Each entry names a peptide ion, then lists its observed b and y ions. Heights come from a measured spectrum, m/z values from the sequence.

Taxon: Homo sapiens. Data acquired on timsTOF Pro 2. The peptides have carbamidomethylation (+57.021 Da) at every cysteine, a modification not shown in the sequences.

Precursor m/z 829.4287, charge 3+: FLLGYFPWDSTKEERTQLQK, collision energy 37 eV
261.1598 (61) b2
374.2438 (40) b3
387.2350 (70) y6 2+
431.2653 (47) b4
451.7563 (69) y7 2+
594.3286 (47) b5
674.3650 (27) y11 2+
741.3970 (36) b6
824.9181 (63) y13 2+
857.4116 (37) b14 2+
873.4445 (55) y14 2+
946.9787 (65) y15 2+
1028.5104 (45) y16 2+
1031.5480 (27) y8
1057.0211 (100) y17 2+
1106.5573 (75) b18 2+
1113.5631 (64) y18 2+

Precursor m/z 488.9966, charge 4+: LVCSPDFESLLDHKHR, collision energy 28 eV
213.1598 (35) b2
289.1695 (26) y4 2+
312.1779 (40) y2
346.6830 (21) y5 2+
373.1904 (46) b3
403.2250 (18) y6 2+
440.2728 (11) y3
459.7670 (51) y7 2+
460.2224 (35) b4
503.2831 (19) y8 2+
567.8044 (100) y9 2+
577.3317 (45) y4
641.3386 (24) y10 2+
672.3021 (17) b6
692.3587 (24) y5
698.8521 (38) y11 2+
747.3784 (21) y12 2+
805.4427 (45) y6
819.3705 (13) b7
1005.5588 (14) y8
1134.6014 (26) y9

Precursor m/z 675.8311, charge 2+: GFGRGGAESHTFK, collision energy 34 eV
294.1812 (100) y2
395.2289 (24) y3
418.2197 (38) b4
532.2626 (38) b6
532.2878 (60) y4
619.3198 (13) y5
732.3423 (49) b8
819.3744 (81) b9
819.3995 (40) y7
956.4333 (88) b10

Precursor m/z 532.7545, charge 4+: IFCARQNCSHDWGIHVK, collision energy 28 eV
492.2275 (72) b4
553.3456 (77) y5
619.7904 (100) y10 2+
739.4250 (52) y6
816.8434 (56) b13 2+
854.4103 (69) y14 2+
854.4519 (62) y7